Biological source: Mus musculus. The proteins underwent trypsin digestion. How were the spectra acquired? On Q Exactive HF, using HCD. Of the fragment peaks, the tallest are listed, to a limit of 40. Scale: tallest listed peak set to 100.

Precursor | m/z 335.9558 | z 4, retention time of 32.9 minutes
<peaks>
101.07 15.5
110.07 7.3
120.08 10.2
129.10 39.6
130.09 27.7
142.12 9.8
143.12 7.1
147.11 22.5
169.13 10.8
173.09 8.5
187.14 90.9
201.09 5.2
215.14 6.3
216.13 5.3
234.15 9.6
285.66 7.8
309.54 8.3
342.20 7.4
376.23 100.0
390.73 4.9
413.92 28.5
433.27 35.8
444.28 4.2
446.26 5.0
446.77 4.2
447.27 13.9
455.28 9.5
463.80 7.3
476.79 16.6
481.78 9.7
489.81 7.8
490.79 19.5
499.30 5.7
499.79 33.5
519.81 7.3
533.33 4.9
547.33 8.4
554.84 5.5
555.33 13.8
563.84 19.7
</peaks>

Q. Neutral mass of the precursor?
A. 1339.794 Da, where the mass equals 4 times (m/z − 1.00728).

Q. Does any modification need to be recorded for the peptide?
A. Modifications to report: none.

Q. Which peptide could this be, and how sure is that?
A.
  TIAEGRRIPISK (very high, 99%)

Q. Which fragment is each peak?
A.
| m/z | ion |
|---|---|
| 129.10 | y1-H2O |
| 130.09 | y1-NH3 |
| 147.11 | y1 |
| 173.09 | internal-AE-CO |
| 187.14 | a2 |
| 201.09 | internal-AE |
| 215.14 | b2 |
| 216.13 | y2-H2O |
| 234.15 | y2 |
| 309.54 | y8+++ |
| 376.23 | y10+++ |
| 413.92 | y11+++ |
| 444.28 | y4 |
| 455.28 | y8-NH3++ |
| 463.80 | y8++ |
| 519.81 | y9-NH3++ |
| 554.84 | y10-H2O++ |
| 555.33 | y10-NH3++ |
| 563.84 | y10++ |

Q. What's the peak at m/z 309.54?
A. m/z 309.54: y8+++, the last 8 residues (GRRIPISK), charge 3+.

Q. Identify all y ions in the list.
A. y1, y2, y4, y8, y10 and y11.

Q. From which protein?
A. Signal recognition particle 19 kDa protein (Srp19, Q9D7A6), residues 28 to 39.